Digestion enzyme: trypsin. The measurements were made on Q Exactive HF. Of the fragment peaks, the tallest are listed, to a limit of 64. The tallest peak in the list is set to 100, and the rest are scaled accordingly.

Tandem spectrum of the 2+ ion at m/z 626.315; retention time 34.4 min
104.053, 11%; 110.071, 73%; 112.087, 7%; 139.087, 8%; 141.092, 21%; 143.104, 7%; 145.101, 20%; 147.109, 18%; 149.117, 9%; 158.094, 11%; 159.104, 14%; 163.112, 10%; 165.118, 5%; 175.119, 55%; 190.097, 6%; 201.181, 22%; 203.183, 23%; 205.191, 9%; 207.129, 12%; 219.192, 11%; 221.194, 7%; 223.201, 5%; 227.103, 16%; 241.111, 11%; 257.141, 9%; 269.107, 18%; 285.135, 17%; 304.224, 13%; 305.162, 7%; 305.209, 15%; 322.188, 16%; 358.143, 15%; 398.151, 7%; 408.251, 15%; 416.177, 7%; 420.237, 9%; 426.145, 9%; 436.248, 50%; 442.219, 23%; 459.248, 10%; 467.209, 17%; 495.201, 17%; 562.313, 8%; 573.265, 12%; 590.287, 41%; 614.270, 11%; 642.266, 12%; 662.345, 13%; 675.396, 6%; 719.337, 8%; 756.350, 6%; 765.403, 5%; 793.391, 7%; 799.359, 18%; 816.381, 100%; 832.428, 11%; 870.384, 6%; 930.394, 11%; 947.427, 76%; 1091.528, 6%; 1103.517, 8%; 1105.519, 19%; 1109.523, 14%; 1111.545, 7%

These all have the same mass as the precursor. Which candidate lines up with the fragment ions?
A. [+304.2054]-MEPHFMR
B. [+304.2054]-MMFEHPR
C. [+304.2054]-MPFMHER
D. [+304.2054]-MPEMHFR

Answer: D
Looking at matched b and y ions, we get 5 for A, 3 for B, 4 for C and 9 for D.

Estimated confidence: confident
Fragment matches: immonium M = 104.05, immonium H = 110.07, immonium R-NH3 = 112.09, y1-NH3 = 158.09, y1 = 175.12, internal PE = 227.10, internal MH-CO = 241.11, internal HF-CO = 257.14, internal MH = 269.11, internal HF = 285.14, y2-NH3 = 305.16, y2 = 322.19, internal PEM = 358.14, internal EMH = 398.15, internal MHF = 416.18, b1 = 436.25, y3-NH3 = 442.22, y3 = 459.25, internal PEMH = 495.20, y4-NH3 = 573.27, y4 = 590.29, b3 = 662.35, y5 = 719.34, b4 = 793.39, y6-NH3 = 799.36, y6 = 816.38